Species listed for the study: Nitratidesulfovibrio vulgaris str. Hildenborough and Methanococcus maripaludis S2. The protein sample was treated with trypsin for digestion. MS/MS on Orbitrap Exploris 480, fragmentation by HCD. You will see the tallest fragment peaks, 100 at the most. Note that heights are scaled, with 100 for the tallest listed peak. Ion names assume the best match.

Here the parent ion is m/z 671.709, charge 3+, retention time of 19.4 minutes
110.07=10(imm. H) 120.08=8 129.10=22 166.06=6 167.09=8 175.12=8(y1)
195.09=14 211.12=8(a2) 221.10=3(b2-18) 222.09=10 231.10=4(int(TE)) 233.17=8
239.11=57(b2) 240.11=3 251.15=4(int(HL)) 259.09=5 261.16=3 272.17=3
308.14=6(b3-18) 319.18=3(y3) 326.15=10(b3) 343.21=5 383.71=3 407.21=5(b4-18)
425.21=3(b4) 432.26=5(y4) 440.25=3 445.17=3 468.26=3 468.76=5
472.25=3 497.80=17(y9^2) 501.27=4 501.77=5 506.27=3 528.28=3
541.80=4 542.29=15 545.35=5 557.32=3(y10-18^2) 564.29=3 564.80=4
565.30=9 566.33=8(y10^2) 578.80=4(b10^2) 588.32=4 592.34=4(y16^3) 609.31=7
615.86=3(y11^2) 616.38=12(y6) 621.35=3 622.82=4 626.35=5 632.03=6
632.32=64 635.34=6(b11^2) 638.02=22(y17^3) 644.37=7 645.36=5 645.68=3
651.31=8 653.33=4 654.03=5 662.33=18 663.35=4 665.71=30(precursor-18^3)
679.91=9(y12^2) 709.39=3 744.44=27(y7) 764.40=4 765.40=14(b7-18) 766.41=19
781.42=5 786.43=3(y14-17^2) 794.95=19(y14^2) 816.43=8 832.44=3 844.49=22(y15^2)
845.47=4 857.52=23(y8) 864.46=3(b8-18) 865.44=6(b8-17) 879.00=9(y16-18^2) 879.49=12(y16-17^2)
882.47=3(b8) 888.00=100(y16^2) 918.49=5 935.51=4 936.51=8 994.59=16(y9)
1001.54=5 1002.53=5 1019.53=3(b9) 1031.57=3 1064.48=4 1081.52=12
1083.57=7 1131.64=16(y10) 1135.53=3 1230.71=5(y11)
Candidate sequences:
- THSVTEKVHHLQAIISGR, probability 99%
Explained intensity: 56%; Bond coverage: 14 of 17; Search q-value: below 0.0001; Species: Nitratidesulfovibrio vulgaris
Probable second peptide in the scan: EEFGIGVHEAPR [z=2] - b2 259.09, y2 272.17, y3 343.21, y4 472.25, y5 609.31, y9 935.51